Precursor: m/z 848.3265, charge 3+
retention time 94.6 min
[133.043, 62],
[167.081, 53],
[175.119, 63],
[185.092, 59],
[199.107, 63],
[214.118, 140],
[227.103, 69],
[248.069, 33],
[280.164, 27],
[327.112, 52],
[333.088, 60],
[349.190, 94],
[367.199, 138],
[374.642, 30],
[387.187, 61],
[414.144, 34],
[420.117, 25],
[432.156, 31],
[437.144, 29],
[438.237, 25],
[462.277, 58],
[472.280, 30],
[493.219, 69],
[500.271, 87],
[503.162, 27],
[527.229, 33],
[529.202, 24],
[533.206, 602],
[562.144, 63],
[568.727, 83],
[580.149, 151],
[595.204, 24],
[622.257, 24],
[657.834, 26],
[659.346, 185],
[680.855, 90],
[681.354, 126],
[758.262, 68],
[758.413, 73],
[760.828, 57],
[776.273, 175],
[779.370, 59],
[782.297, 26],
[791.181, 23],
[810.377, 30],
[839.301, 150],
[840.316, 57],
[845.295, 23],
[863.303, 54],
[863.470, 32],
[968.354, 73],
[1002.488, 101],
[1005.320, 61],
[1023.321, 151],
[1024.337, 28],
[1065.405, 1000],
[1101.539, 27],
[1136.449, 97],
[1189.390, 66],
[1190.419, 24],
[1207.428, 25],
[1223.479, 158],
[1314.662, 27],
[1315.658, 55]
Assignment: C(cam)GDSC(cam)PVSC(cam)PSLSAPEGC(cam)ESAC(cam)R, probability 99%
PTMs: carbamidomethylation on C1, carbamidomethylation on C5, carbamidomethylation on C9, carbamidomethylation on C18 and carbamidomethylation on C22
Chemical formula: C96H155N31O40S5
Calculated monoisotopic mass: 2541.9651 Da
Backbone bonds with an ion: 16 of 22
Protein match: IgGFc-binding protein (FCGBP, Q9Y6R7)
Position in protein: 4748-4770
Taxon: Homo sapiens
Measured neutral mass: 2541.958 Da
Assignments: 1065.405 y(9) | 533.206 y(9)²⁺ | 776.273 b(7) | 1223.479 y(11) | 580.149 b(5) | 1023.321 b(9) | 839.301 y(7) | 1136.449 y(10) | 568.727 y(10)²⁺ | 968.354 y(8) | 227.103 PE internal | 493.219 y(4) | 758.262 b(7)-H2O | 1189.390 b(11)-H2O | 199.107 PE-CO internal | 175.119 y(1) | 562.144 b(5)-H2O | 133.043 a(1) | 1005.320 b(9)-H2O | 333.088 b(3) | 185.092 PS internal | 760.828 y(14)²⁺ | 863.303 b(8) | 167.081 PS-H2O internal | 248.069 SC(cam) internal | 432.156 SC(cam)PS internal | 782.297 y(6) | 420.117 b(4) | 1207.428 b(11) | 622.257 y(5) | 845.295 b(8)-H2O

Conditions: The sample comes from Homo sapiens. Sample conditions: material: colorectal tissue, microdissected cells (FFPE); clinical group: normal mucosa. Precursor fragmentation: HCD.